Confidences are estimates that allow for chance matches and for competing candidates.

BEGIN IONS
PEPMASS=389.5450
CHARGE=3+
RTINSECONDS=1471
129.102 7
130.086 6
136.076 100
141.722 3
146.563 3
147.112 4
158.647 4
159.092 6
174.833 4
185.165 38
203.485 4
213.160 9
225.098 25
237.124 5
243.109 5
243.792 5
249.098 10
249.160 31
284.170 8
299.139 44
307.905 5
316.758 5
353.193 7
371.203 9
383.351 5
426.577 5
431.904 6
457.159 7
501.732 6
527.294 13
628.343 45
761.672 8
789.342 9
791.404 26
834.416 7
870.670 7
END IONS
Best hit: VLYYTGVSHK
Chance of being right: 0.99
Also possible: none in contention
Molecular formula: C55H83N13O15
Precursor mass error: +0.0 ppm
Backbone bonds with an ion: 7 of 9
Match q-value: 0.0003
Protein match: Elongation factor G (fusA, A0A2K8UDK0)
Order taken from the database: V1-L2, G6-V7
Interpreted peaks:
- Imm-Y, 136.076
- y_6, 628.343
- a_2, 185.165
- y_7, 791.404
- int. SH, 225.098
- y_5, 527.294
- y_3, 371.203
- b_2, 213.160
- y_2, 284.170
- y_1-H2O, 129.102
- y_3-H2O, 353.193
- y_1-NH3, 130.086
- y_1, 147.112

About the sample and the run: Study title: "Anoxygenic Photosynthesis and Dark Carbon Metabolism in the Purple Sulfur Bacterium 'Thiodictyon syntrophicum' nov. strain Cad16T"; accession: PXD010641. The biological source of the sample is Candidatus Thiodictyon syntrophicum str. Cad16. Purple sulfur bacterium str. Cad16T cultures were incubated in dialysis bags in the Lake Cadagno chemocline for three months. Samples were taken during day (light) and night (dark) to compare the proteome by label-free quantitative proteomics. Experimental condition: strain: Cad16T; genome: GCA_002813775.1; material: cells from in situ dialysis bag culture; medium: autotrophic Pfennig's medium II; setting: Lake Cadagno chemocline, in situ. Enzyme used for proteolysis: trypsin. Instrument = Q Exactive; fragmentation = HCD.